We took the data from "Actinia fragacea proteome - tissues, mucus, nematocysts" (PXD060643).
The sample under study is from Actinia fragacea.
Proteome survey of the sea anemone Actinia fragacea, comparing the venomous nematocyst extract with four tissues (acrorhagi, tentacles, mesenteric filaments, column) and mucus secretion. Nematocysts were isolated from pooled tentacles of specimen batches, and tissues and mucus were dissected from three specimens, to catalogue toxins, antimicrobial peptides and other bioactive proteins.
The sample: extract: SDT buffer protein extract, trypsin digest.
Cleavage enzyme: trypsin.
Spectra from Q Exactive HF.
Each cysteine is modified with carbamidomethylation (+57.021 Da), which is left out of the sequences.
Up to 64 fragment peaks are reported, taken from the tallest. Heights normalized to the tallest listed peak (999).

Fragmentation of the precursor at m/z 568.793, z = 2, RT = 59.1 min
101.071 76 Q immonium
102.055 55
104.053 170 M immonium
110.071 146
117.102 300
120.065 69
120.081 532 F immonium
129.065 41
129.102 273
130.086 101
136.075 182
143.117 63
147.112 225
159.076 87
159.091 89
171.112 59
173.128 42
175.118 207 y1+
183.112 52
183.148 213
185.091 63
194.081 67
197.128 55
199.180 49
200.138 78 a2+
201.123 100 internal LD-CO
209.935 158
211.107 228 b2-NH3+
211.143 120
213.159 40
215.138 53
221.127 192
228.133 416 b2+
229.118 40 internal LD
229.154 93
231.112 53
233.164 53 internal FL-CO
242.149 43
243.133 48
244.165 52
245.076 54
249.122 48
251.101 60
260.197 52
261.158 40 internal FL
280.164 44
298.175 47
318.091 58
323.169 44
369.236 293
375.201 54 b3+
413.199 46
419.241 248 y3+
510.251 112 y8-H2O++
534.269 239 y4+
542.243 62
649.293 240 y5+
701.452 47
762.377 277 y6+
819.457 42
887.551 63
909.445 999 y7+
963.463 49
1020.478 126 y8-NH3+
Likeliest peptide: VQFLDDMLR (99%)
Formula: C50H81N13O15S
Theoretical neutral mass: 1135.5696 Da
Share of listed intensity explained: 51%
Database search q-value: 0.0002
Source protein: Eukaryotic translation initiation factor 3 subunit J (LOC116301515, A0A6P8IIF1)
Precursor neutral mass: 1135.571 Da
Termini: one end was not made by the enzyme